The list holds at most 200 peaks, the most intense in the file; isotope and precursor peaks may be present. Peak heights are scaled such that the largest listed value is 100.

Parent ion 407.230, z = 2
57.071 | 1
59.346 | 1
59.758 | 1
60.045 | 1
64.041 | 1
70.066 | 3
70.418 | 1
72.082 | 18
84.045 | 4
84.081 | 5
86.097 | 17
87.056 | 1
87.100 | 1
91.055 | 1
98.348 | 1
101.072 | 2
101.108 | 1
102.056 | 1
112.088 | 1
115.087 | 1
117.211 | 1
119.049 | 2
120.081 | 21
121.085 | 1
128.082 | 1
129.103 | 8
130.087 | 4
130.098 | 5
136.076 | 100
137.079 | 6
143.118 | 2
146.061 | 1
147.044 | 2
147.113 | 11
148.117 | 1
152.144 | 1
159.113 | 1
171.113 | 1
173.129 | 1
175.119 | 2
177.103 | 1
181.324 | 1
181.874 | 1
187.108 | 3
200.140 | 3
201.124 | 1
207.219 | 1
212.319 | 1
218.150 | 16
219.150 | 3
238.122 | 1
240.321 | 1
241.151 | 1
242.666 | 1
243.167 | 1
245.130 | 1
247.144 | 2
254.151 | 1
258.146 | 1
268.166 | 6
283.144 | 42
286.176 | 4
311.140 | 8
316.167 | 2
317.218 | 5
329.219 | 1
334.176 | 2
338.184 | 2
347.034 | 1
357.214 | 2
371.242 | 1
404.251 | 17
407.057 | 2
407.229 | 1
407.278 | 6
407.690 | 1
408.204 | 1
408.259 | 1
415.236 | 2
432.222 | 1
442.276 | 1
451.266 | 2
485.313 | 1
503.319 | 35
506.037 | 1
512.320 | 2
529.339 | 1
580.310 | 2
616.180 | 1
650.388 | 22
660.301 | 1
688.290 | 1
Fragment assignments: 147.113 [y1 +K]; 218.150 [y2 +A]; 317.218 [y3 +V]; 404.251 [y4 +S]; 503.319 [y5 +V]; 650.388 [y6 +F]; 311.140 [b2 +YF]; 129.103 [y1-H2O]; 130.087 [y1-NH3]; 200.140 [y2-H2O]; 201.124 [y2-NH3]; 485.313 [y5-H2O]; 283.144 [a2]; 407.229 [prec++]; 143.118 [VA-CO internal]; 159.113 [VS-CO internal]; 171.113 [VA internal]; 187.108 [VS internal]; 219.150 [FV-CO internal]; 247.144 [FV internal]; 258.146 [SVA internal]; 268.166 [VSV-H2O internal]; 286.176 [VSV internal]; 316.167 [FVS-H2O internal]; 334.176 [FVS internal]; 357.214 [VSVA internal]; 60.045 [S immonium]; 72.082 [V immonium]; 84.081 [K-NH3 immonium]; 101.108 [K immonium]; 120.081 [F immonium]; 136.076 [Y immonium]; 121.085 [F immonium iso1]; 137.079 [Y immonium iso1]; 148.117 [y1 iso1]
Candidates, best first:
#1 YFVSVAK - 0.99
Modifications: none
Elemental formula: C40H60N8O10
Calculated mass: 812.4432 Da
Explained intensity: 81%
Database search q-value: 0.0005
Precursor neutral mass: 812.445 Da
Stretches of unproven order: none

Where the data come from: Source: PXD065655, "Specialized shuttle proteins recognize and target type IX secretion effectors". Sample species: Flavobacterium johnsoniae. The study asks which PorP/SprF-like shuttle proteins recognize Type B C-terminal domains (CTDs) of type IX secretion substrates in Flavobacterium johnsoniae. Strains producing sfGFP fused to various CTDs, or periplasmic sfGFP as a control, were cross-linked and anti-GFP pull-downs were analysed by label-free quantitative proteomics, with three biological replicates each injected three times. Recorded for this sample: strain: CJ1827 (streptomycin-resistant derivative of ATCC 17061); material: cell lysate; medium: Casitone Yeast Extract (CYE); extract: anti-GFP co-immunoprecipitation after DSSO cross-linking. Cleaved with trypsin. The mass spectrometer was Q Exactive Plus. Peaks come from MaxQuant's processed lists, in which most multiply charged fragments are given as 1+.